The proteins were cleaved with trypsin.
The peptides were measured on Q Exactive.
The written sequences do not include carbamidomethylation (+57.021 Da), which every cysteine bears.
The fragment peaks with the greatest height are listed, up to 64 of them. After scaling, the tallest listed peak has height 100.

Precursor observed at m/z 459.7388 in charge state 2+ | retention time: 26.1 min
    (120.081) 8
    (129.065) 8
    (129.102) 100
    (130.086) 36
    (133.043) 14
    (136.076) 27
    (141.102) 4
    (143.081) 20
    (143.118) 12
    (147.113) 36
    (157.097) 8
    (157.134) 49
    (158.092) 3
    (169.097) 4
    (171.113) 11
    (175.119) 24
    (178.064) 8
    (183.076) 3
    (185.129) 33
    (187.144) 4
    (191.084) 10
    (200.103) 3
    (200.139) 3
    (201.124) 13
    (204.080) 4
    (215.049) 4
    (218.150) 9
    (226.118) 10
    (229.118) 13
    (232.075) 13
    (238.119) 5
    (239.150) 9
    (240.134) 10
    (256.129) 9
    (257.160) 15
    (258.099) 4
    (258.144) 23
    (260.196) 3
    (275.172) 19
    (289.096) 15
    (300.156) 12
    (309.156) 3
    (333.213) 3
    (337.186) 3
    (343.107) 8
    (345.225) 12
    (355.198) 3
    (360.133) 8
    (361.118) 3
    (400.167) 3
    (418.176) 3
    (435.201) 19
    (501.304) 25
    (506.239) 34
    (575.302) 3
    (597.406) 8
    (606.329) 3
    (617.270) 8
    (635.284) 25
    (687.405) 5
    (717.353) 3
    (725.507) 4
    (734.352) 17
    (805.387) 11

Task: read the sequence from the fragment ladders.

Converting the precursor at m/z 459.7388 (2+) to neutral mass gives 917.463 Da.

Start at 19.018 (water plus a proton) and follow the y series from the C-terminus:
y1 147.113: +128.095 = K
y2 275.172: +128.059 = Q
y3 435.201: +160.029 = C(+57.02)
y4 506.239: +71.038 = A
y5 635.284: +129.045 = E
y6 734.352: +99.068 = V
y7 805.387: +71.035 = A
Step from the last y ion to MH+: 113.08 = L/I

Result: LAVEACQK, 917.464 Da (calculated). The masses do not tell L from I, so that choice is not read from the ladders.

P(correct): 0.99
Marked peaks:
- 129.102: y1-H2O
- 157.134: a2
- 130.086: y1-NH3
- 147.113: y1
- 506.239: y4
- 185.129: b2
- 635.284: y5
- 258.144: y2-NH3
- 435.201: y3
- 275.172: y2
- 734.352: y6
- 257.160: y2-H2O
- 133.043: immonium C(cam)
- 300.156: internal-AVE
- 805.387: y7
- 617.270: y5-H2O
- 343.107: internal-EAC-H2O
- 360.133: internal-ACQ
- 418.176: y3-NH3
- 361.118: internal-EAC